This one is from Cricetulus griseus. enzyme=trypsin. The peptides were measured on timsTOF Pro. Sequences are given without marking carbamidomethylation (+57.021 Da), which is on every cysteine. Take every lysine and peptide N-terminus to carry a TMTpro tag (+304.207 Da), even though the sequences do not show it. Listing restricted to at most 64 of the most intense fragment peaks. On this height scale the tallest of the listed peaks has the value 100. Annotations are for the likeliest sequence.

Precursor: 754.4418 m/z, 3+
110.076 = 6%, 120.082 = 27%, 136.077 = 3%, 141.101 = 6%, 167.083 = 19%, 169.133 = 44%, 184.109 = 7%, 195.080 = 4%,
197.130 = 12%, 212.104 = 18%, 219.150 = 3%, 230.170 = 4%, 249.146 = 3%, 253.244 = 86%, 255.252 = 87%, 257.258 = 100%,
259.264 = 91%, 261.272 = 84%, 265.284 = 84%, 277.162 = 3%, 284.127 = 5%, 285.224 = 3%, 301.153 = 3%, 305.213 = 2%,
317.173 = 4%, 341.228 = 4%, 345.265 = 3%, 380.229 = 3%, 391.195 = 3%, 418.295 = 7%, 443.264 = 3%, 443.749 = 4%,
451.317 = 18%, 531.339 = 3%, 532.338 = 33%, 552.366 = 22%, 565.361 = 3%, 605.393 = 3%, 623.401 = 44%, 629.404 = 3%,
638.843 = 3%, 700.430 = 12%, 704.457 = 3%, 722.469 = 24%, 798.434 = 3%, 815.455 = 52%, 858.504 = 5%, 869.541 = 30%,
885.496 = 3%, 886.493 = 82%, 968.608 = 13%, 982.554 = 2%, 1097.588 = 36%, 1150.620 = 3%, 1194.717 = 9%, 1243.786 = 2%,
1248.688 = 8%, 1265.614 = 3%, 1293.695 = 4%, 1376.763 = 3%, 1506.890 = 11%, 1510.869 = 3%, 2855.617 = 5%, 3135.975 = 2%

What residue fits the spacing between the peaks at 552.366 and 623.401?
The gap amounts to 71.035; the matching residue is alanine (A) at residue mass 71.037.

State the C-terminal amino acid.
It is lysine (K).

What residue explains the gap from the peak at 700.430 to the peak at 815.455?
The gap equals 115.025 and corresponds to aspartate (D), which has a residue mass of 115.027.

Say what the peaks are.
y1 at 451.317; y2 at 552.366; y3 at 623.401; y4 at 722.469; y5 at 869.541; y6 at 968.608; b1 at 418.295; b2 at 532.338; b4 at 700.430; b5 at 815.455; b6 at 886.493; b8 at 1097.588; b10 at 1293.695; y3-H2O at 605.393; y4-H2O at 704.457; b5-NH3 at 798.434; internal PVVF at 443.264; F immonium at 120.082; cleaved tag at 305.213

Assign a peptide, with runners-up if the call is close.
LNPADAPNPVVFVATK
Conf.: 99%

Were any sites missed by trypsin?
Count: 0.

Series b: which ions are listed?
b1, b2, b4, b5, b6, b8 and b10.